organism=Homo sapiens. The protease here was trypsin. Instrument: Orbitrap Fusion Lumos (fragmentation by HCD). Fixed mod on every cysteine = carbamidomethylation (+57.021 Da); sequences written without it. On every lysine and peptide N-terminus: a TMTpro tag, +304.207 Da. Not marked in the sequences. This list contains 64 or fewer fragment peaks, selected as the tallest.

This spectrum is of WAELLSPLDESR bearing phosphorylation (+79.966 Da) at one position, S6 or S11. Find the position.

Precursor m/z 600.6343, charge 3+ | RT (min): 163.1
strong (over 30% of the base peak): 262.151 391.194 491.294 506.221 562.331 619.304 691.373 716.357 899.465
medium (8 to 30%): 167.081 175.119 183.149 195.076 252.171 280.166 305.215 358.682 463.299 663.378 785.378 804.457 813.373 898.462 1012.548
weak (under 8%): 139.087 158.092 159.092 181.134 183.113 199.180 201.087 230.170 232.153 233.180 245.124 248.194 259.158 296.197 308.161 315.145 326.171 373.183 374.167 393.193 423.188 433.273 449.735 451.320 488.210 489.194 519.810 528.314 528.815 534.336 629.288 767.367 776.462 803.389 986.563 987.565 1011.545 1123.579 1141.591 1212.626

Assigned site S6: WAELLS(ph)PLDESR. Ion evidence (y2+ at 262.151, y4+ at 506.221 and y6+ at 716.357) fits S6, not S11.

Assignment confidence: 0.99
Matched peaks: 175.119 = y1+ +R, 262.151 = y2+ +S, 391.194 = y3+ +E, 506.221 = y4+ +D, 619.304 = y5+ +L, 716.357 = y6+ +P, 358.682 = y6++, 491.294 = b1+ +W, 562.331 = b2+ +A, 691.373 = b3+ +E, 804.457 = b4+ +L, 158.092 = y1-NH3+, 245.124 = y2-NH3+, 373.183 = y3-H2O+, 374.167 = y3-NH3+, 488.210 = y4-H2O+, 489.194 = y4-NH3+, 785.378 = y7-H3PO4+, 393.193 = y7-H3PO4++, 898.462 = y8-H3PO4+, 449.735 = y8-H3PO4++, 1011.545 = y9-H3PO4+, 986.563 = b6-H3PO4+, 463.299 = a1+, 534.336 = a2+, 663.378 = a3+, 776.462 = a4+, 201.087 = internal AE, 326.171 = internal PLD, 159.092 = immonium W, 305.215 = whole tag